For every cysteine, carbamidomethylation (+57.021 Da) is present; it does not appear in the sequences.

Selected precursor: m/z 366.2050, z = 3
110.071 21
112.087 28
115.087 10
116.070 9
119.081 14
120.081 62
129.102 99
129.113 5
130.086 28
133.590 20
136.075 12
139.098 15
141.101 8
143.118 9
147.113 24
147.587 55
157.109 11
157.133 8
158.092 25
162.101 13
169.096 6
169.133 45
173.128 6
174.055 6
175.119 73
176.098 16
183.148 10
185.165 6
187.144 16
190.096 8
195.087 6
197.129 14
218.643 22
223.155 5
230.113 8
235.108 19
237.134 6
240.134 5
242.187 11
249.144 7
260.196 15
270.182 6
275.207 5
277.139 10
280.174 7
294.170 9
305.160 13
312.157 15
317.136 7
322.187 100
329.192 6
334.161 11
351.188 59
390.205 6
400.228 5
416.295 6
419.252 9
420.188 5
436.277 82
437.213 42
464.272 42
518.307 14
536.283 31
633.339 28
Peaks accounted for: 175.119 -> y1; 322.187 -> y2; 437.213 -> y3; 536.283 -> y4; 633.339 -> y5; 294.170 -> b2; 147.587 -> b2²⁺; 351.188 -> b3; 176.098 -> b3²⁺; 464.272 -> b4; 157.109 -> y1-H2O; 158.092 -> y1-NH3; 305.160 -> y2-NH3; 420.188 -> y3-NH3; 277.139 -> b2-NH3; 334.161 -> b3-NH3; 129.113 -> a1; 436.277 -> a4; 169.133 -> PV-CO internal; 195.087 -> HG internal; 197.129 -> PV internal; 312.157 -> PVD internal; 110.071 -> immonium H; 112.087 -> immonium R-NH3; 120.081 -> immonium F
Proposed sequence: RHGLPVDFR (0.99)
Formula: C49H77N17O12
Mass error: -0.5 ppm
Stretches of unproven order: R1-H2

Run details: The sample: run type: standard. Acquired with HCD fragmentation. No biological sample was used; the peptides were synthesised.